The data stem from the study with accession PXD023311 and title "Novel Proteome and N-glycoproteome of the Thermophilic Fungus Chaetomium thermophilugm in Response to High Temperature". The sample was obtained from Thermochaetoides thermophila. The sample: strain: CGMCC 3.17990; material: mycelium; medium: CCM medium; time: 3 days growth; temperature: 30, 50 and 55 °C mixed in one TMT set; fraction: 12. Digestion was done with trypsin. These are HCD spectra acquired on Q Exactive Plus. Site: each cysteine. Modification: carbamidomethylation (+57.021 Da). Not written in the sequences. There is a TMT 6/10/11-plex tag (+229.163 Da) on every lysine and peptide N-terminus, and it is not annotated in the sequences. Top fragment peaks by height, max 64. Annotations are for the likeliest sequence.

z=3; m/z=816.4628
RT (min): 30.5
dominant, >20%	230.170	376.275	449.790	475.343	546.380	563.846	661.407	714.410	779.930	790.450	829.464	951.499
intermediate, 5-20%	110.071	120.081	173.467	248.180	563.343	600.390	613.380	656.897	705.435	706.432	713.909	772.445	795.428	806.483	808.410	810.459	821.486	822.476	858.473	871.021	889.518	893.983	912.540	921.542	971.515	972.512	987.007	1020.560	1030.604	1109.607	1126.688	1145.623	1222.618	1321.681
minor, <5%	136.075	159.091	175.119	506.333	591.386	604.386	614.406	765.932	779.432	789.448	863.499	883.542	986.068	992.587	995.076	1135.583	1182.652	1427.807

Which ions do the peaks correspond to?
[(230.17, "intact tag"), (376.28, "y1"), (449.79, "b4(2+)"), (475.34, "y2"), (506.33, "b5(2+)"), (546.38, "y3"), (563.85, "b6(2+)"), (613.38, "b7(2+)"), (656.90, "b8(2+)"), (661.41, "y4"), (714.41, "b9(2+)"), (772.45, "y5-18"), (779.93, "b10(2+)"), (790.45, "y5"), (810.46, "prec-18(3+)"), (829.46, "b11(2+)"), (889.52, "y6"), (893.98, "b12(2+)"), (951.50, "b13(2+)"), (1020.56, "y7"), (1126.69, "b6"), (1135.58, "y8"), (1222.62, "y9"), (1321.68, "y10"), (1427.81, "b9")]

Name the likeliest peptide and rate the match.
PKVDIDVSDMVEDAVK
How sure: very strong, 99%

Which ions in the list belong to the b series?
b4, b5, b6, b7, b8, b9, b10, b11, b12 and b13.

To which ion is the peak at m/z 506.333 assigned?
The ion observed at m/z 506.333 is b5(2+). It represents the first 5 residues (PKVDI), charge 2+.